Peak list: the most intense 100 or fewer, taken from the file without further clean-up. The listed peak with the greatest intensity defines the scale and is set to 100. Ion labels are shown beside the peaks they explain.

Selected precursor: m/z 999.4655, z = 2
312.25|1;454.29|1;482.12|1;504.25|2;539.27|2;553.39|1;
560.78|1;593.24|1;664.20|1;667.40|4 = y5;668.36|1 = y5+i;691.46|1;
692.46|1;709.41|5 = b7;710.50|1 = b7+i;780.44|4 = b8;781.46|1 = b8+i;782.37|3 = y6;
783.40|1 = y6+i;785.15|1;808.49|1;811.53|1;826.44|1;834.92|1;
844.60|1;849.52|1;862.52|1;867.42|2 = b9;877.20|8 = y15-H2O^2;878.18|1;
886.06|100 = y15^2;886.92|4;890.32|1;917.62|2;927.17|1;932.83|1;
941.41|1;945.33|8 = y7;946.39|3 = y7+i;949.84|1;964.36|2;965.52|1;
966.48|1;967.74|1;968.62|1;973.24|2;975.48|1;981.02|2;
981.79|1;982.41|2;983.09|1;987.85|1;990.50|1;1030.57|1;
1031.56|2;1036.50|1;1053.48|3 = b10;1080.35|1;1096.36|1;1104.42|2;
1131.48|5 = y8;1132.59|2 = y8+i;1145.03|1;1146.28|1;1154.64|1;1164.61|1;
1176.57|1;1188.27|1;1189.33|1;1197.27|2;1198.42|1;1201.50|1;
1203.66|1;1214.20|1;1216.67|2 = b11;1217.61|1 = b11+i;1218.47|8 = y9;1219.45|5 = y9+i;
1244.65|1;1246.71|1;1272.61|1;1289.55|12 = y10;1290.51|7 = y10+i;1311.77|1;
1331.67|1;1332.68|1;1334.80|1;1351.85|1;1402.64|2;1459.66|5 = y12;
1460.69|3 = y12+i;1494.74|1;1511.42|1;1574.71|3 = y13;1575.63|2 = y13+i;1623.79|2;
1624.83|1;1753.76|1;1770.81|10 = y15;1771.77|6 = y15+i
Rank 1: VQPVDGIASWYDYENNK, firm, 99%
Calculated monoisotopic mass: 1996.9167 Da
Share of listed intensity explained: 72%
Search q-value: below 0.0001
Observed mass: 1996.916 Da
Stretches of unproven order: V1-Q2, P3-V4, G6-I7, Y13-K17

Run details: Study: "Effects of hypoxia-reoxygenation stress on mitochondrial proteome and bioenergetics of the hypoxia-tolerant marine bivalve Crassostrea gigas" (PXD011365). Organism(s): Magallana gigas. Experimental condition: material: gill mitochondria; extract: phosphoprotein-enriched mitochondrial proteins. Protein cleavage by trypsin. Fragment m/z values are accurate only to about 0.5.